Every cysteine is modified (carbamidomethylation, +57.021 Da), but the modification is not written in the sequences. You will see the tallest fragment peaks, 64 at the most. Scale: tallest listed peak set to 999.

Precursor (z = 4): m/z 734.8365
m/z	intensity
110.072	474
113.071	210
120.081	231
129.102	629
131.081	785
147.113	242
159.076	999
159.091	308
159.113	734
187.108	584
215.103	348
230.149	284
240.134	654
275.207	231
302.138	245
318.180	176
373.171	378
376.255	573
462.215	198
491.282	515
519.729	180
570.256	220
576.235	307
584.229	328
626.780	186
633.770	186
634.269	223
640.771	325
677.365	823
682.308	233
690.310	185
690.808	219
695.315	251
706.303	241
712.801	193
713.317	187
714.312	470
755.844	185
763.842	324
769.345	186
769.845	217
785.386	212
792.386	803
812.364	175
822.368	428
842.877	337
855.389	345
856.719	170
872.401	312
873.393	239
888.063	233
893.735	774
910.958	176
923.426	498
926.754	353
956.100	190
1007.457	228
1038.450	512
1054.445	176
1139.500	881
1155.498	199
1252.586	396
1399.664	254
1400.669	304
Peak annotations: 147.113: y1, 275.207: y2, 376.255: y3, 491.282: y4, 677.365: y5, 792.386: y6, 923.426: y7, 462.215: y7 2+, 1038.450: y8, 519.729: y8 2+, 1139.500: y9, 570.256: y9 2+, 1252.586: y10, 1399.664: y11, 785.386: y13 2+, 822.368: y20 3+, 855.389: y21 3+, 893.735: y22 3+, 926.754: y23 3+, 695.315: y23 4+, 159.076: b2, 373.171: b4, 712.801: b13 2+, 769.345: b14 2+, 842.877: b15 2+, 1007.457: b18 2+, 129.102: y1-H2O, 240.134: b3-H2O, 131.081: a2, 230.149: a3, 159.113: int. SV-CO, 187.108: int. SV, 215.103: int. VD, 318.180: int. GLF, 110.072: Imm-H, 120.081: Imm-F, 159.091: Imm-W, 769.845: b14 2+ isotope, 1400.669: y11 isotope
Leading candidate: ASVDVDMHM(ox)DLHGLFITDMDWDTKK (55%); alternatively ASVDVDM(ox)HMDLHGLFITDMDWDTKK (45%)
Positional isomers that this scan does not fully resolve.
Source protein: Beta,beta-carotene 15,15'-dioxygenase (BCO1, Q9HAY6)
Residues: 503-527
Species: Homo sapiens

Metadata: The specimen is from Homo sapiens. For digestion, trypsin was used. Acquired with HCD fragmentation.